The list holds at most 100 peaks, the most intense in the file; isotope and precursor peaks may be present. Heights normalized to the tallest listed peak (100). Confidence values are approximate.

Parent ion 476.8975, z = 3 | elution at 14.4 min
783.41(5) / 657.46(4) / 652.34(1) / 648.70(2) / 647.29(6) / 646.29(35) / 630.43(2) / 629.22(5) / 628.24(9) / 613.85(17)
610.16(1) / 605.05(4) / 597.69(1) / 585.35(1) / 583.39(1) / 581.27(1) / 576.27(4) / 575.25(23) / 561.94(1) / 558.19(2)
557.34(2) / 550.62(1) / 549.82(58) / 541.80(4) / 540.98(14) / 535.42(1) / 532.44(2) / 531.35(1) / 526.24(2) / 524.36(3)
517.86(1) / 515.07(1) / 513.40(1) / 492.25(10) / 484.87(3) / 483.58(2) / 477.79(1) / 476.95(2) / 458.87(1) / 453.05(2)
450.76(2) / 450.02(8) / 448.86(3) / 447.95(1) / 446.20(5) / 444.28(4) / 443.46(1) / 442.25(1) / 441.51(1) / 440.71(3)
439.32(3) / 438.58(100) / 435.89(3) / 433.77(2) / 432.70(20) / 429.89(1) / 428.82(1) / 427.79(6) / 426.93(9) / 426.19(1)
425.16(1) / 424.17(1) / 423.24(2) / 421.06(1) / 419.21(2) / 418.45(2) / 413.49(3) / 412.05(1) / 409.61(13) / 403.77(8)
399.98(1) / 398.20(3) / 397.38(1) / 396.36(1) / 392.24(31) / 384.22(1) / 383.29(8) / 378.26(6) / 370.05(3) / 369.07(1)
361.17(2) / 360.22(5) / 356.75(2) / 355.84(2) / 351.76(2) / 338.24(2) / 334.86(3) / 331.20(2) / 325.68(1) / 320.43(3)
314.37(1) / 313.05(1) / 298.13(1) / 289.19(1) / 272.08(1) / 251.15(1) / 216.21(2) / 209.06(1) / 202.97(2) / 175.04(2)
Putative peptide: DSKDSLHANTANR - 99%
Calculated mass: 1427.6753 Da
Error: -3.2 ppm
Bonds covered: 8 of 12
Matched peaks:
438.58	y12(3+)
549.82	y10(2+)
646.29	y6 or b6
392.24	y7(2+) or b7(2+)
575.25	y5
613.85	y11(2+)
540.98	y10-H2O(2+)
409.61	y11(3+)
492.25	y9(2+)
383.29	b7-H2O(2+) or y7-H2O(2+)
360.22	y3
446.20	b4
657.46	y12(2+)
576.27	y5 M+1
448.86	y8(2+)
484.87	b9(2+)

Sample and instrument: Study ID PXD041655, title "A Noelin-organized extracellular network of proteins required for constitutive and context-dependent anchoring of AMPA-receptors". The study covers Mus musculus and Rattus norvegicus. The sample: method: Orbitrap Elite, nanoLC-MS/MS, CID top-10, positive; genotype: wild type; treatment: affinity purification with anti-GluA1-4 antibody mix. Protein cleavage by trypsin. The method of fragmentation was CID. MS2 resolution: low (0.5 m/z tolerance).